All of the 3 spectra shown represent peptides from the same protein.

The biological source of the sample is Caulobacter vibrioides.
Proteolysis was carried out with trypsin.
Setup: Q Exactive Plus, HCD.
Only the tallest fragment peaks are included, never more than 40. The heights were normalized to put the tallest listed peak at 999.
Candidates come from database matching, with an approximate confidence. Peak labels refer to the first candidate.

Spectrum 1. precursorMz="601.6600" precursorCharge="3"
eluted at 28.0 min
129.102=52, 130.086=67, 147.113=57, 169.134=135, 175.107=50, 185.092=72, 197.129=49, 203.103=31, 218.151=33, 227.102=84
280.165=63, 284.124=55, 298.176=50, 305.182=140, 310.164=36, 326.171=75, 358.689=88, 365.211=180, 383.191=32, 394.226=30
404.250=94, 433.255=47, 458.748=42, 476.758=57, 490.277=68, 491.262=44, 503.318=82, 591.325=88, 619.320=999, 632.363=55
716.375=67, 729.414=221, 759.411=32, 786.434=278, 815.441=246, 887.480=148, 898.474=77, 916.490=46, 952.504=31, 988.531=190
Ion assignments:
* 147.113 = y1+
* 218.151 = y2+
* 305.182 = y3+
* 404.250 = y4+
* 503.318 = y5+
* 632.363 = y6+
* 729.414 = y7+
* 365.211 = y7++
* 786.434 = y8+
* 887.480 = y9+
* 988.531 = y10+
* 433.255 = b3+
* 490.277 = b4+
* 619.320 = b5+
* 310.164 = b5++
* 716.375 = b6+
* 358.689 = b6++
* 815.441 = b7+
* 916.490 = b8+
* 458.748 = b8++
* 129.102 = y1-H2O+
* 130.086 = y1-NH3+
* 898.474 = b8-H2O+
* 591.325 = a5+
* 169.134 = int. PV-CO
* 175.107 = int. TT-CO
* 185.092 = int. TT-H2O
* 197.129 = int. PV
* 203.103 = int. TT
* 227.102 = int. EP
* 280.165 = int. PVT-H2O
* 284.124 = int. GEP
* 298.176 = int. PVT
* 326.171 = int. EPV
* 383.191 = int. GEPV
Top candidate: RLYGEPVTTGPEVVSAK
Probability: 99%
Other contenders: n/a

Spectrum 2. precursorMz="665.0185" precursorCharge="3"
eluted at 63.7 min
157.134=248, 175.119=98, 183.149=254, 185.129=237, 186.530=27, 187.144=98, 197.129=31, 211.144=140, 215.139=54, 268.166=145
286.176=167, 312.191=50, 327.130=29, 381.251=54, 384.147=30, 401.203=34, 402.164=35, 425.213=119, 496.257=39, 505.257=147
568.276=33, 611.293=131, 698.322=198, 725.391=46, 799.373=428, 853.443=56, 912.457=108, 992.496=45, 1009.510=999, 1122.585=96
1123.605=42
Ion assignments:
* 175.119 = y1+
* 425.213 = y3+
* 611.293 = y4+
* 698.322 = y5+
* 799.373 = y6+
* 912.457 = y7+
* 1009.510 = y8+
* 505.257 = y8++
* 1122.585 = y9+
* 185.129 = b2+
* 286.176 = b3+
* 496.257 = y8-H2O++
* 268.166 = b3-H2O+
* 381.251 = b4-H2O+
* 853.443 = b9-H2O+
* 157.134 = a2+
* 183.149 = int. LP-CO
* 187.144 = int. LT-CO
* 197.129 = int. LT-H2O
* 211.144 = int. LP
* 215.139 = int. LT
* 312.191 = int. PLT
* 401.203 = int. TLAD
* 402.164 = int. DGTQ
Top candidate: ALTLADGTQLPLTSWSYR
Probability: 99%
Other contenders: n/a

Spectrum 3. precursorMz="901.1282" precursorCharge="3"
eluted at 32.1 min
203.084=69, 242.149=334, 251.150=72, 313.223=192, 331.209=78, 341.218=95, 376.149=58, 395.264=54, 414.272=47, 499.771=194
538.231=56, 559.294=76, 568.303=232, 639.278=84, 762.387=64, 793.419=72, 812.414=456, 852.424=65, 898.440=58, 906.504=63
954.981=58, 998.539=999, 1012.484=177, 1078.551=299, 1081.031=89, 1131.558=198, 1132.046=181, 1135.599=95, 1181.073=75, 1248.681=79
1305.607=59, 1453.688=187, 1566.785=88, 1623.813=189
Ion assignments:
* 331.209 = y3+
* 998.539 = y9+
* 499.771 = y9++
* 1135.599 = y10+
* 568.303 = y10++
* 1248.681 = y11+
* 1623.813 = y14+
* 812.414 = y14++
* 898.440 = y16++
* 954.981 = y17++
* 1012.484 = y18++
* 1081.031 = y19++
* 1131.558 = y20++
* 1181.073 = y21++
* 242.149 = b3+
* 341.218 = b4+
* 793.419 = b8+
* 906.504 = b9+
* 1078.551 = b11+
* 1453.688 = b14+
* 1566.785 = b15+
* 852.424 = b16++
* 559.294 = y10-H2O++
* 313.223 = a4+
* 251.150 = int. IH
* 376.149 = int. DPY
Top candidate: AGLVVTHDIGDPYDIHPANKQEVGR
Probability: 99%
Other contenders: n/a

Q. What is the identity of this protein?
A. Sialic acid-specific 9-O-acetylesterase (CCNA_03151, A0A0H3CCH7).

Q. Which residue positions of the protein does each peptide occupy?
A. ALTLADGTQLPLTSWSYR (373-390), AGLVVTHDIGDPYDIHPANKQEVGR (503-527), RLYGEPVTTGPEVVSAK (535-551).

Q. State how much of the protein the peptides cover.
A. The covered part amounts to 60 of 637 residues (9%).